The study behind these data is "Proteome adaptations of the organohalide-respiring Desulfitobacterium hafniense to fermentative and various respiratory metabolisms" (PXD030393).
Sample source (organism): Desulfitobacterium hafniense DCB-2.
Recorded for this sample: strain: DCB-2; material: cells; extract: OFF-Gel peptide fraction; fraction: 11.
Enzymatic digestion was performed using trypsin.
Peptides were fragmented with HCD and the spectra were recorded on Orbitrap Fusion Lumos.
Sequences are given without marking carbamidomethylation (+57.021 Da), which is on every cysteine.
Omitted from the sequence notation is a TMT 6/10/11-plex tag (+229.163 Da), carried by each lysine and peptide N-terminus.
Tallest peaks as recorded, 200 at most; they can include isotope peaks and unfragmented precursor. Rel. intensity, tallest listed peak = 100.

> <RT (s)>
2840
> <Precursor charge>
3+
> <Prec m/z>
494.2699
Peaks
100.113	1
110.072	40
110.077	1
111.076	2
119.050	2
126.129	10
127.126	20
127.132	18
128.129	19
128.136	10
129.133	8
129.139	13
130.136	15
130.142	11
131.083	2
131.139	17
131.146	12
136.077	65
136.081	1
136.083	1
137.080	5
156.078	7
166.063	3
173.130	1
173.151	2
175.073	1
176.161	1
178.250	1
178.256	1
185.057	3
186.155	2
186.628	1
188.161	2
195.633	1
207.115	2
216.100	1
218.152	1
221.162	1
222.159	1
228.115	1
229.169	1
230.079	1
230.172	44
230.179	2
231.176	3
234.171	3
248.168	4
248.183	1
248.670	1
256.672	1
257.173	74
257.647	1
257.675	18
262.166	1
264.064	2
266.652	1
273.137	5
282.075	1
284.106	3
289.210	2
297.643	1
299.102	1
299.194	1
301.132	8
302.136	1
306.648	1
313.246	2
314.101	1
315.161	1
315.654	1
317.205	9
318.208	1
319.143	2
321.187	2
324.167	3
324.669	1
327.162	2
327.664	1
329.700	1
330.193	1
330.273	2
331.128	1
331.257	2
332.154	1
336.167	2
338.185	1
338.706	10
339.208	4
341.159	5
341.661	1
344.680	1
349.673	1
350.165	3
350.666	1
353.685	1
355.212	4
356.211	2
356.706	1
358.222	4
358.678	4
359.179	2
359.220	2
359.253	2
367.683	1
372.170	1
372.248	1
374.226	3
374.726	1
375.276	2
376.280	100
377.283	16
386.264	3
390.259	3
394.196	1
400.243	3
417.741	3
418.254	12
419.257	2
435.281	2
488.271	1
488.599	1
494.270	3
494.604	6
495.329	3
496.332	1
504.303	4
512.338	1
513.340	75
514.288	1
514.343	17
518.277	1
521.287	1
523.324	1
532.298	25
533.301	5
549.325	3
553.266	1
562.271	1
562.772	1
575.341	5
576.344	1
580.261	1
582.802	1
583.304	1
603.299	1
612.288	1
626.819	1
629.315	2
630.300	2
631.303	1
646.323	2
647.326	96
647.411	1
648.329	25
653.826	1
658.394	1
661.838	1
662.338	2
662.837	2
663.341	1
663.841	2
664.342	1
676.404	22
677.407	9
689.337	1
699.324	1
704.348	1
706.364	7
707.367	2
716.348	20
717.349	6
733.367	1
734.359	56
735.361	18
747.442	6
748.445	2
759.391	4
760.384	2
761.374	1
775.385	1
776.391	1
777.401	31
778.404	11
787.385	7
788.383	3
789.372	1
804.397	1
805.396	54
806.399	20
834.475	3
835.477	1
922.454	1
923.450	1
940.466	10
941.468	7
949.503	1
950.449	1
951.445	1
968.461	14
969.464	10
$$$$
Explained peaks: y1 = 376.280 | b4 = 647.326 | y2 = 513.340 | y2²⁺ = 257.173 | Imm-Y = 136.077 | b5 = 734.359 | b6 = 805.396 | tag ion = 230.172 | Imm-H = 110.072 | a6 = 777.401 | b4 M+1 = 648.329 | b3 = 532.298 | y3 = 676.404 | b5-H2O = 716.348 | b6 M+1 = 806.399 | tag reporter = 127.126 | tag reporter = 128.129 | b5 M+1 = 735.361 | tag reporter = 127.132 | y2²⁺ M+1 = 257.675 | y2 M+1 = 514.343 | tag reporter = 131.139 | y1 M+1 = 377.283 | tag reporter = 130.136 | b7 = 968.461 | tag reporter = 129.139 | tag reporter = 131.146 | b2 = 418.254 | tag reporter = 130.142 | a6 M+1 = 778.404 | tag reporter = 128.136 | a7 = 940.466 | b7 M+1 = 969.464 | tag reporter = 126.129 | y3²⁺ = 338.706 | y3 M+1 = 677.407 | b1 = 317.205 | tag reporter = 129.133 | int YH = 301.132 | a5 = 706.364 | b6-H2O = 787.385 | a7 M+1 = 941.468 | b5-H2O M+1 = 717.349 | y4 = 747.442 | b3 M+1 = 533.301 | Imm-Y M+1 = 137.080 | int YH-CO = 273.137 | y3²⁺ M+1 = 339.208 | a3 = 504.303 | tag ion M+1 = 231.176 | b2-H2O = 400.243 | y4²⁺ = 374.226 | prec³⁺ = 494.270 | b6-H2O M+1 = 788.383 | y5²⁺ = 417.741 | y2-H2O = 495.329 | y5 = 834.475 | a2 = 390.259 | y4 M+1 = 748.445 | b2 M+1 = 419.257 | y1-NH3 = 359.253 | b4-NH3 = 630.300 | b4-H2O = 629.315 | a5 M+1 = 707.367 | a1 = 289.210 | Imm-H M+1 = 111.076 | y3-NH3²⁺ = 330.193 | b3-H2O = 514.288 | y5 M+1 = 835.477 | y4²⁺ M+1 = 374.726 | y6 = 949.503 | y8²⁺ = 582.802 | int YH M+1 = 302.136 | int ND = 230.079 | b7-H2O = 950.449 | prec-H2O³⁺ = 488.271 | y2-H2O M+1 = 496.332 | b1 M+1 = 318.208 | b4-NH3 M+1 = 631.303 | int TN = 216.100 | y8²⁺ M+1 = 583.304 | b8²⁺ = 553.266 | b7-H2O M+1 = 951.445 | y3-H2O = 658.394 | int AYH = 372.170 | int TND = 331.128
Leading candidate: STNDSAYHK
Estimated confidence: firm
Precursor error: +10.5 ppm; Explained intensity: 87%; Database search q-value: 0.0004; Organism: Desulfitobacterium hafniense